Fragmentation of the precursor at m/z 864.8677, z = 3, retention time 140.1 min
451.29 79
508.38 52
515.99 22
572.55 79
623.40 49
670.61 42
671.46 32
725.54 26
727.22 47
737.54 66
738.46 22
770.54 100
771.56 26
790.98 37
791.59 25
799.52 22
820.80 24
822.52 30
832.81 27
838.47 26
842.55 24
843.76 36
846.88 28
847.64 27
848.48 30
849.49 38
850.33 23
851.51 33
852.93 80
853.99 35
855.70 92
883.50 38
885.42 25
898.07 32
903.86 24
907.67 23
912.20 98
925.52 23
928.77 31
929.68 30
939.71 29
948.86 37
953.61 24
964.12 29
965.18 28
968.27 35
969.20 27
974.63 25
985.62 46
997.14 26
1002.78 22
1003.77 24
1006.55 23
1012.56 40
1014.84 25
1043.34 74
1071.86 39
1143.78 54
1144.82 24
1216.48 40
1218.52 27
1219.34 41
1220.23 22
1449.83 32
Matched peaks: 451.29 [y1], 508.38 [y2], 623.40 [y3], 770.54 [y4], 883.50 [y5], 1012.56 [y6], 1449.83 [y10], 725.54 [y10^2+], 928.77 [y14^2+], 737.54 [b1], 515.99 [b4^2+], 1143.78 [b5], 572.55 [b5^2+], 670.61 [b7^2+], 727.22 [b8^2+], 790.98 [b9^2+], 855.70 [b10^2+], 912.20 [b11^2+], 985.62 [b12^2+], 1043.34 [b13^2+], 1071.86 [b14^2+], 822.52 [y12-H2O^2+], 738.46 [b1 13C], 771.56 [y4 13C], 1144.82 [b5 13C]
Rank 1: [TMTpro]-K[TMTpro]PPVIPVLQEIFDGK[TMTpro], almost certain
Chemical formula: C104[13C]21H205N21[15N]6O30; Calculated mass: 2591.5872 Da; Precursor error: -2.3 ppm; Backbone bonds with an ion: 11 of 14; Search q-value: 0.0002; Observed mass: 2591.581 Da; Residues whose order the peaks leave open: P2-V4, P6-V7

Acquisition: Source species: Homo sapiens. Sample conditions: strain: HEK293T; material: cultured cells; extract: AHA-labelled newly synthesized proteins, streptavidin enrichment. The digesting enzyme was trypsin. Setup: Orbitrap Fusion Lumos, CID. The fragment scans are low resolution (about ±0.5 m/z).